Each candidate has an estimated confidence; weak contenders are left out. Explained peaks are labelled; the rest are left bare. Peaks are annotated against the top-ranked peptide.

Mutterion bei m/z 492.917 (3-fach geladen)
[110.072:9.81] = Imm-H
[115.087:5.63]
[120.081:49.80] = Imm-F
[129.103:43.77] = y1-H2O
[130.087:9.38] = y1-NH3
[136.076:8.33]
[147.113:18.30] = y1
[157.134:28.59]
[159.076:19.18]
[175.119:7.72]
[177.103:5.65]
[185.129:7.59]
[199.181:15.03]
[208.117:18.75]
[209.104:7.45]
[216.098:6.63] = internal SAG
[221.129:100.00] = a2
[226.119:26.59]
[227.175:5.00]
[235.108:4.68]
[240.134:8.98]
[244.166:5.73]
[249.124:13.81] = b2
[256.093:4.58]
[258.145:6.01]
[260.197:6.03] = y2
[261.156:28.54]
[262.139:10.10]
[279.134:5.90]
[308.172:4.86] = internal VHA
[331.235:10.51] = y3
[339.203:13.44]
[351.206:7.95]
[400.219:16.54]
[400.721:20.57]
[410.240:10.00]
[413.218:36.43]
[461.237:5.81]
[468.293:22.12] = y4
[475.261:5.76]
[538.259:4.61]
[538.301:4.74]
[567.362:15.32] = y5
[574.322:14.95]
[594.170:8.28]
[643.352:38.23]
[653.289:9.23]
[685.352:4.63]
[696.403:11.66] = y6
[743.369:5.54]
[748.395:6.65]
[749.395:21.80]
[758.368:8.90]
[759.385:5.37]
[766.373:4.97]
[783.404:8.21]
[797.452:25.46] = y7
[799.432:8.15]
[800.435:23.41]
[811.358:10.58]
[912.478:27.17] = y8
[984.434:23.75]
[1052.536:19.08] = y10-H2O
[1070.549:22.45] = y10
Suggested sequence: TFSAGTDTEVHALK (confident, 99%)
PTMs: none; Calculated mass: 1475.7256 Da; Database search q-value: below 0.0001; Observed mass: 1475.729 Da
Apparently also in the isolation window: ALPQLAQKD [z=2] - b2 185.129, y2 262.139, b4 410.240, y4 461.237, y5 574.322, y7 799.432

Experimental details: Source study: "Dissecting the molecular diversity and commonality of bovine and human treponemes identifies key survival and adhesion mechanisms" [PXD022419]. Experimental condition: organism: Treponema phagedenis; material: cell pellet. The protease used was trypsin. Mass spectrometer: Q Exactive.